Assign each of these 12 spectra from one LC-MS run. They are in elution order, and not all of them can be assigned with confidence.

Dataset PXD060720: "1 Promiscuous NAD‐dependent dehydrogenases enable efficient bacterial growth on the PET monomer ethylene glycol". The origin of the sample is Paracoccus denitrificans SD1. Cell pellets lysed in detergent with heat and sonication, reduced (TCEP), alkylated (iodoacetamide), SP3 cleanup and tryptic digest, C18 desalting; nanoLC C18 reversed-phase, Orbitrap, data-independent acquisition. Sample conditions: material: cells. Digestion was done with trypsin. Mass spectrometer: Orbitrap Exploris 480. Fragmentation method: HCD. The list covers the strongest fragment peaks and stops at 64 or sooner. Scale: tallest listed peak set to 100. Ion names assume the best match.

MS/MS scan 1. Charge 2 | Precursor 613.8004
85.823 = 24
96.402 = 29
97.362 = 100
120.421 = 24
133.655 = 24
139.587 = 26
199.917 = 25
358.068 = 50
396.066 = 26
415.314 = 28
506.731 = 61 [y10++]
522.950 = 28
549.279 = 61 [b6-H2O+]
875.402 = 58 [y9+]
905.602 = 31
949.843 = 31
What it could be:
1. LTHASGPAGEMR: 60%
Measured neutral mass: 1225.586 Da

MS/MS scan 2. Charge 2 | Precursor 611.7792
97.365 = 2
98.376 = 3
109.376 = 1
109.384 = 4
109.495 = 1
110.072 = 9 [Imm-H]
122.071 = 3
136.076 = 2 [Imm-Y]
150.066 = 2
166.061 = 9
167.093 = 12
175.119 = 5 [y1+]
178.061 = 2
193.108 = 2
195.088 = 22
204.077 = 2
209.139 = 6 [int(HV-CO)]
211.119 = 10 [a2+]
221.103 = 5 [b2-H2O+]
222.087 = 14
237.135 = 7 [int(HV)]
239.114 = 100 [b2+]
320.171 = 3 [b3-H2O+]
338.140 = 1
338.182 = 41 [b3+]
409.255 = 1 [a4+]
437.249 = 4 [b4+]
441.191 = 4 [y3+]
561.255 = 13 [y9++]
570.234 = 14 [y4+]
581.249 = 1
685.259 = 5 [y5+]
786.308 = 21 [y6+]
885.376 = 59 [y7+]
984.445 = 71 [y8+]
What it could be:
1. THVVTDEYCR: 90%
Organism: Paracoccus denitrificans; Measured neutral mass: 1221.544 Da

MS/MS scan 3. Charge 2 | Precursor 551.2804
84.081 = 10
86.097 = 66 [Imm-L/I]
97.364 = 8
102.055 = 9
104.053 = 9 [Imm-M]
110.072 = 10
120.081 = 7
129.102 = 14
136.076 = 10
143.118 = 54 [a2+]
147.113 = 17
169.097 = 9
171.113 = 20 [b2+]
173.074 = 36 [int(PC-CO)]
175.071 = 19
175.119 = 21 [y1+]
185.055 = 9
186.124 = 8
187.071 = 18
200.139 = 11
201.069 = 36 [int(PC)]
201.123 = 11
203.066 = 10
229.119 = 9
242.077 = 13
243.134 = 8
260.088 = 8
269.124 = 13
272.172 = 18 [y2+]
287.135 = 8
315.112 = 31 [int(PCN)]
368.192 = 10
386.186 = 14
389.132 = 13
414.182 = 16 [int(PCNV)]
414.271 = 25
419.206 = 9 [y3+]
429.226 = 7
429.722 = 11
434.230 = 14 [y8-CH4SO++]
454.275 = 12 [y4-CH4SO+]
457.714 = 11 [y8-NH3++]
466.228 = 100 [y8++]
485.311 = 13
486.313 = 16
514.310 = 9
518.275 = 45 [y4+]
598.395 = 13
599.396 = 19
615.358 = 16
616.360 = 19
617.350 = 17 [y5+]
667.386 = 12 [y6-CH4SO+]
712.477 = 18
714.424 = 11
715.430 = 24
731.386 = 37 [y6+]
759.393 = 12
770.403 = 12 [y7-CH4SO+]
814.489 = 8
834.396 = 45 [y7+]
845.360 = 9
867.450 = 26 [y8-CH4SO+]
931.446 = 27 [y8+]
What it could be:
1. GIPCNVVM[+15.9949]PR: 90%
Organism: Paracoccus denitrificans; Measured neutral mass: 1100.546 Da
Another precursor seems to contribute: DSGELIAPAVK, 2+, precursor 550.30. Ions: y1+ 147.113, b2+ 203.066, b3+ 260.088, b4+ 389.132, y4+ 414.271, y5+ 485.311, y6+ 598.395

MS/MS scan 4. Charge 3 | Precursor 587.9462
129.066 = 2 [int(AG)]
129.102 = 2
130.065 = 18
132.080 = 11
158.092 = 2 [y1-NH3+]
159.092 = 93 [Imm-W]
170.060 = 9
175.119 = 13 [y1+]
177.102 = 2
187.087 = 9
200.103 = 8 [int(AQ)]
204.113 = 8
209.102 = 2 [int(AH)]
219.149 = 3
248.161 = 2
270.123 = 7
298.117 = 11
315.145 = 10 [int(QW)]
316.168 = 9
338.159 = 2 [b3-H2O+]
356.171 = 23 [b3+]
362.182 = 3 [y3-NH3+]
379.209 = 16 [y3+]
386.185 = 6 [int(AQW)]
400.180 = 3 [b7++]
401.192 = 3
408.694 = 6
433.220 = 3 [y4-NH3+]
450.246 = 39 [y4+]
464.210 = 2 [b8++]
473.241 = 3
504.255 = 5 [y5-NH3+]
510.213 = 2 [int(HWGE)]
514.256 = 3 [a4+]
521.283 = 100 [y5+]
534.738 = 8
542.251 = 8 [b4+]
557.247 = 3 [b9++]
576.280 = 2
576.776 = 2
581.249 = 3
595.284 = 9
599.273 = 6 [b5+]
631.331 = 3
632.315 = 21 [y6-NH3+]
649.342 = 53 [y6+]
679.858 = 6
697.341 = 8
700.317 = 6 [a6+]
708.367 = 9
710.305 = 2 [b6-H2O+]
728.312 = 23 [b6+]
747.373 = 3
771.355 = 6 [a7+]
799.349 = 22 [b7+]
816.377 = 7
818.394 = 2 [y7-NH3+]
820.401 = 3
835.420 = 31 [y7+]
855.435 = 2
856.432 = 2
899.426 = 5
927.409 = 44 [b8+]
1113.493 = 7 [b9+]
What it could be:
1. FAHWGEAQWQAAGFR: 99%
Explained intensity: 77%; Organism: Paracoccus denitrificans; Measured neutral mass: 1760.817 Da

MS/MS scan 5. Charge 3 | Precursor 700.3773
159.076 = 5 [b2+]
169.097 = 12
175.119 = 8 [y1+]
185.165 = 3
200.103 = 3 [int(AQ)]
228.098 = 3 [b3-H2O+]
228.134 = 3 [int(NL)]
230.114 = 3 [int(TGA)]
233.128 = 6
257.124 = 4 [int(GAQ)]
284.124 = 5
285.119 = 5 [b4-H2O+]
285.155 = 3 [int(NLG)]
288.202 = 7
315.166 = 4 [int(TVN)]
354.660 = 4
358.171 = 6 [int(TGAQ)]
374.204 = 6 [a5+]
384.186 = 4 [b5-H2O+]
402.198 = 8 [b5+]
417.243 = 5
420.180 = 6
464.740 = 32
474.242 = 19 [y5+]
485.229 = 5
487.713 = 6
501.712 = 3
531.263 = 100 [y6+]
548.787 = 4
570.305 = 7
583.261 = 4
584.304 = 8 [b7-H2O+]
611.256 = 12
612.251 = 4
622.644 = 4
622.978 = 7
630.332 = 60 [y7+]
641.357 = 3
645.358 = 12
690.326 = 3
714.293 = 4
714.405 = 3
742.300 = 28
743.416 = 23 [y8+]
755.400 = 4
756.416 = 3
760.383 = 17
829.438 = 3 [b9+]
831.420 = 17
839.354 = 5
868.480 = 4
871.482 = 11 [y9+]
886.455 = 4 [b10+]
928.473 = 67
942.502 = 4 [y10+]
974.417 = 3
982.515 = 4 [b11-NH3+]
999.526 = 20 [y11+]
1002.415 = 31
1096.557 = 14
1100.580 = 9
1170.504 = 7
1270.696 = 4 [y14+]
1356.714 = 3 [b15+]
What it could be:
1. ASSGVTVNLGLTGAQLVGGGQGR: 99%
Explained intensity: 47%; Organism: Paracoccus denitrificans; Measured neutral mass: 2098.110 Da

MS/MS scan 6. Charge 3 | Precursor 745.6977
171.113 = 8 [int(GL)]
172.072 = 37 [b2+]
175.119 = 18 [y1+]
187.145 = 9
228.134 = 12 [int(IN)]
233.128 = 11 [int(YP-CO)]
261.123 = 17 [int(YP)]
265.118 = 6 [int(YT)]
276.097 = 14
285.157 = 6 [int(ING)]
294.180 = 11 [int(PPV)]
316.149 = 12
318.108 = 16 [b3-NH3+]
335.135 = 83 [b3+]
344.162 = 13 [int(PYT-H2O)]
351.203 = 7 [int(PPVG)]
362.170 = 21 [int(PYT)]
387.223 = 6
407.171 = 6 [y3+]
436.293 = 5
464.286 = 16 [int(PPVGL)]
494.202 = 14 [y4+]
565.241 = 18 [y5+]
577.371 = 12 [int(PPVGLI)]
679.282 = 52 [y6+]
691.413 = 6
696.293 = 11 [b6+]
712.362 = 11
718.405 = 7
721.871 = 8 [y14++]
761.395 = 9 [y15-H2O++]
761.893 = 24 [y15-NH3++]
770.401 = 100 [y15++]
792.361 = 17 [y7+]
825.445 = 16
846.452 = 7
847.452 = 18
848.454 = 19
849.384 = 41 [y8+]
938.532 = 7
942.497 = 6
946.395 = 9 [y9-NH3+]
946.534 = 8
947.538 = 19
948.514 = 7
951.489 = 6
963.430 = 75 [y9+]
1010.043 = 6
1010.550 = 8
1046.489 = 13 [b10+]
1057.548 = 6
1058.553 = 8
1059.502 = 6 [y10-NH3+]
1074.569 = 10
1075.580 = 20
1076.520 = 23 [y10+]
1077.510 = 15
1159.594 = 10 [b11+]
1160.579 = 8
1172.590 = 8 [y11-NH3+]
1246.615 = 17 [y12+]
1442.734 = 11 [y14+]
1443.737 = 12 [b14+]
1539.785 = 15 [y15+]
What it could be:
1. NGYPYTPPVGLINGLNASCER: 90%
Organism: Paracoccus denitrificans; Measured neutral mass: 2234.071 Da

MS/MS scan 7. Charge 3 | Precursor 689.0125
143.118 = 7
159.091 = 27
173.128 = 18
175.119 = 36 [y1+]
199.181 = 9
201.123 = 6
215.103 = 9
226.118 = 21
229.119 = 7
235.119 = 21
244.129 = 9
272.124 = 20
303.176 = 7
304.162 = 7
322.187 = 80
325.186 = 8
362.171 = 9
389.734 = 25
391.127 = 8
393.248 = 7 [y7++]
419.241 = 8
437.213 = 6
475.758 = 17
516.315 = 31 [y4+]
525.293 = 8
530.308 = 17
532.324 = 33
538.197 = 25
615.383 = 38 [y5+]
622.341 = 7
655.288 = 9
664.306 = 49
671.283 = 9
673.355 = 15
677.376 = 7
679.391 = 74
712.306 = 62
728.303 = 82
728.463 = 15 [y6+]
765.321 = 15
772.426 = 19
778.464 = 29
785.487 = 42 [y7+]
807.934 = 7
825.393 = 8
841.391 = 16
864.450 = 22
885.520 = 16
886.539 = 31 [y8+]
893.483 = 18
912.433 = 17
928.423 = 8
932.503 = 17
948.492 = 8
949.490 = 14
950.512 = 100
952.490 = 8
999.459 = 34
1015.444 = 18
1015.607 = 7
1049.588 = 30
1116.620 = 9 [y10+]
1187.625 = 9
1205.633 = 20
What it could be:
1. MNGYLGQNATETGLVDLLR: 90%
Explained intensity: 15%; Organism: Paracoccus denitrificans; Measured neutral mass: 2064.016 Da
Another precursor seems to contribute: HPALLFVDGVSSIGSM(+15.99)DFR, 3+, precursor 688.68. Ions: b2+ 235.119, y2+ 322.187, b4+ 419.241, y3+ 437.213, b5+ 532.324, y5+ 671.283, b6+ 679.391, y6+ 728.303, b7+ 778.464, y7+ 841.391, b8+ 893.483, y8+ 928.423, b9+ 950.512

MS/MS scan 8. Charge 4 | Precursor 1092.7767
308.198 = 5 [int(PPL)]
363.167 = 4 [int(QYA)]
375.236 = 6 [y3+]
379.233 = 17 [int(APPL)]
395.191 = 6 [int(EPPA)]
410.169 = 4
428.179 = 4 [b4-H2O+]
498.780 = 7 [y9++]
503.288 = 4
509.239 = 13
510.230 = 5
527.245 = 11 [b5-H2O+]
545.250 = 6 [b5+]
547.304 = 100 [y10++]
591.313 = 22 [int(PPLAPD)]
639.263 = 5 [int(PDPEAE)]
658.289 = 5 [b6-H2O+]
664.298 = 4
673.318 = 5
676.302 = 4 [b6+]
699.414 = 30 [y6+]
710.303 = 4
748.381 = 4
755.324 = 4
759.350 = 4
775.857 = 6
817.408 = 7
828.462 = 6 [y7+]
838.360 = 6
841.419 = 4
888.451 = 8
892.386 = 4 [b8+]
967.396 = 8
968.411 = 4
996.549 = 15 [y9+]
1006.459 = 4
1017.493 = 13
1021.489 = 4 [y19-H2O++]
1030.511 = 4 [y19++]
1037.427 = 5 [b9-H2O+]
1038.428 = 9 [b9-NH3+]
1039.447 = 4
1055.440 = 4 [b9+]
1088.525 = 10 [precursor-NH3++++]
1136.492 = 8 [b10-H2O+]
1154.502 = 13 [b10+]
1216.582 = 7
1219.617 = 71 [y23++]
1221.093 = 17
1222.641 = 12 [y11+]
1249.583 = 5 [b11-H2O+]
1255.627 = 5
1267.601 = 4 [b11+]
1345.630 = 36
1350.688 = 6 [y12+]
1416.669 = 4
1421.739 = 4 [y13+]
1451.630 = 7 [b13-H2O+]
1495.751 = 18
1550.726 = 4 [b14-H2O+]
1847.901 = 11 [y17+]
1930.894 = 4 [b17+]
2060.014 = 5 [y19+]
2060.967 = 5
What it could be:
1. EQTSVMTDYVIDSVQYAPPLAPDPEAEAQEPPAEPQVISR: 90%
Explained intensity: 68%; Organism: Paracoccus denitrificans; Measured neutral mass: 4367.078 Da

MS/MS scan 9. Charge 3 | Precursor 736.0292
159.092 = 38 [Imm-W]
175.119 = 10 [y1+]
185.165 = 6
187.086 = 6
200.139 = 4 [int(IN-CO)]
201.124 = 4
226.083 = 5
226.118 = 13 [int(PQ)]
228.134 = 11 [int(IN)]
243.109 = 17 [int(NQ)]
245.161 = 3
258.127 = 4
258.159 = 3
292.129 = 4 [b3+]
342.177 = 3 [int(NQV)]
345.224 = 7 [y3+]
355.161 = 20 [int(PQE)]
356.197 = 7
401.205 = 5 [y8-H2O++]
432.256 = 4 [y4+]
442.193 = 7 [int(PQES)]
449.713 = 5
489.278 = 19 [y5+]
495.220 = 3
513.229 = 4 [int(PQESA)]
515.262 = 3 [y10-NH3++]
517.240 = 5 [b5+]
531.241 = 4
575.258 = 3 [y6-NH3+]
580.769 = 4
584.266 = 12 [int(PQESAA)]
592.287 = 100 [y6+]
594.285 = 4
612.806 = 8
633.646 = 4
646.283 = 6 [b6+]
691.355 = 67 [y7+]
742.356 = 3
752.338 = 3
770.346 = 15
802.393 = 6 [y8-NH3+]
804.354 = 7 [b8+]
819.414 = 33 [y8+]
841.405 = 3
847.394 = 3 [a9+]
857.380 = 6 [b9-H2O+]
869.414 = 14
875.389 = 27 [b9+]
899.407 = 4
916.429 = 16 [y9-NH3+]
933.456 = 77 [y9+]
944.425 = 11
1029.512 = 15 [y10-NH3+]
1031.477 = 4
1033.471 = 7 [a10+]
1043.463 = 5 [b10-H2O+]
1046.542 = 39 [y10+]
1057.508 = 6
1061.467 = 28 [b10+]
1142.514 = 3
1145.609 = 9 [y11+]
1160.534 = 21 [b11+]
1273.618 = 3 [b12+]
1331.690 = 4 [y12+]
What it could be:
1. AGYPQESAAWVINQVCGSGLR: 90%
Organism: Paracoccus denitrificans; Measured neutral mass: 2205.066 Da

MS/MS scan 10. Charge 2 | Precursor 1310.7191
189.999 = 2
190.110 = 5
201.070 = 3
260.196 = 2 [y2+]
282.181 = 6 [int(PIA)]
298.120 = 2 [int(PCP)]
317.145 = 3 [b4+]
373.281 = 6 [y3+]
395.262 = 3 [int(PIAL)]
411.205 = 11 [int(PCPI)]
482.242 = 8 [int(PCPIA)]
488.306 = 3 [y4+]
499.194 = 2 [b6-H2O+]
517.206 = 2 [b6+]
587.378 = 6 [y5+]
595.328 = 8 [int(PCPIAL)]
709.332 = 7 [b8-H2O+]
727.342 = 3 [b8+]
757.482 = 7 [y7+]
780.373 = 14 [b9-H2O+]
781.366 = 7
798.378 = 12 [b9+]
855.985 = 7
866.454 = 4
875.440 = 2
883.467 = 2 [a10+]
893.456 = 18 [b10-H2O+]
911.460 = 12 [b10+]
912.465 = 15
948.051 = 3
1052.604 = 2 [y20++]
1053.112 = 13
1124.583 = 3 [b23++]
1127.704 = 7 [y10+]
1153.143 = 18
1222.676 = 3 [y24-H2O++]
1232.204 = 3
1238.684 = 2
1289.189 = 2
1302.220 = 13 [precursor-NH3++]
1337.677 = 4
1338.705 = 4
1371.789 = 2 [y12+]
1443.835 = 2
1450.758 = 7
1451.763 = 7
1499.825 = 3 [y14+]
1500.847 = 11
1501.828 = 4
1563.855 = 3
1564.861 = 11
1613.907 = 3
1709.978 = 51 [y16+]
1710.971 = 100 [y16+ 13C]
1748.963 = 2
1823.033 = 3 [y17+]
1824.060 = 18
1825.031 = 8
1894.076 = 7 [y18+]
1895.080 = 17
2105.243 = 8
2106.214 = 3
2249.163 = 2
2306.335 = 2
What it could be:
1. TGGTPCPIALPIGAEDKLEGIVDLIK: 90%
Organism: Paracoccus denitrificans; Measured neutral mass: 2619.424 Da

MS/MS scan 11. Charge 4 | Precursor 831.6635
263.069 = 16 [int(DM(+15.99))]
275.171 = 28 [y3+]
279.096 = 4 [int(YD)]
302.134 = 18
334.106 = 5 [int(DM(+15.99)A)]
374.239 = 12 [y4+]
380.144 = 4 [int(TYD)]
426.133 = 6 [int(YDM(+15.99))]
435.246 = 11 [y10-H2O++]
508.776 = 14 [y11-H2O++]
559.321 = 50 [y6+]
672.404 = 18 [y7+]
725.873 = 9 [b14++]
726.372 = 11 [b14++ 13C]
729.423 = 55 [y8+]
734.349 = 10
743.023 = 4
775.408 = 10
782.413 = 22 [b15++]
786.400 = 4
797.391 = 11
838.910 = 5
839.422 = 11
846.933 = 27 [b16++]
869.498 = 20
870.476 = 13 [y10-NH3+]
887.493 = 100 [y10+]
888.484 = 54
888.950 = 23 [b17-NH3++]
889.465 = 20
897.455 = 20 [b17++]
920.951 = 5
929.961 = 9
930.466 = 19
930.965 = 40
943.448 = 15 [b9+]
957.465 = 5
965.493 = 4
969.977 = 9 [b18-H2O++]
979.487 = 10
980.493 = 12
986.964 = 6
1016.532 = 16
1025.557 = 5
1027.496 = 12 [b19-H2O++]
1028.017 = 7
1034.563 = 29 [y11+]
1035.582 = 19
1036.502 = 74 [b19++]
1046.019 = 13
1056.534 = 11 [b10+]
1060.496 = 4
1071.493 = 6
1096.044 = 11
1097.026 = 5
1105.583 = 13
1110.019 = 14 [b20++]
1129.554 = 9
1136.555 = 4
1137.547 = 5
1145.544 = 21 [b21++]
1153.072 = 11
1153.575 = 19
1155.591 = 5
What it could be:
1. VPEGFDANLIVSHALETYDM(+15.99)AFGTGLGQVAGK: 99%
Explained intensity: 60%; Organism: Paracoccus denitrificans; Measured neutral mass: 3322.625 Da

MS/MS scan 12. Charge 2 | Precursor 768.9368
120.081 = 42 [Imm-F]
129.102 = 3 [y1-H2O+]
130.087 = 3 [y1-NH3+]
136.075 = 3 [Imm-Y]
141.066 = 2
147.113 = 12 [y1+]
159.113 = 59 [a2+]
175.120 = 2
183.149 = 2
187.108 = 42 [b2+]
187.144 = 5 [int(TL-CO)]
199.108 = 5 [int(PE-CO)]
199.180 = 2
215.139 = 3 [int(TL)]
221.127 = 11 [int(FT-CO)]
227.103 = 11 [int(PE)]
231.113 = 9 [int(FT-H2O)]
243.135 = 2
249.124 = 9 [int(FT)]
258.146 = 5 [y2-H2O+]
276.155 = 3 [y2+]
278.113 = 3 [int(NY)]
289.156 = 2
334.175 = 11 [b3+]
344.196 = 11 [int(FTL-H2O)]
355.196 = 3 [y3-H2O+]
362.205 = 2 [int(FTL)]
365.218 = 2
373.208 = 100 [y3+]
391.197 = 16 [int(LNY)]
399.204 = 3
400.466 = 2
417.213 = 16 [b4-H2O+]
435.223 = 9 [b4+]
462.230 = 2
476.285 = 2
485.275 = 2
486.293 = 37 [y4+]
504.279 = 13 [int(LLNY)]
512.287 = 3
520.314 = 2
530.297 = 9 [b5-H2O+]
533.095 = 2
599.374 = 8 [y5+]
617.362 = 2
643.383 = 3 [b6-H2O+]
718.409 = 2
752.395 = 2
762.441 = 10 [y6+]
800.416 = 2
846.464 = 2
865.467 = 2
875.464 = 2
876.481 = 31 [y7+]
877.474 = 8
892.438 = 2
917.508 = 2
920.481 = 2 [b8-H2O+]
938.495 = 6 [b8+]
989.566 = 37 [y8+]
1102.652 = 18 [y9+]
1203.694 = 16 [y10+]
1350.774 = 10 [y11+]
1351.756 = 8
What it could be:
1. SVFTLLNYILPEK: 99%
Explained intensity: 90%; Organism: Paracoccus denitrificans; Measured neutral mass: 1535.859 Da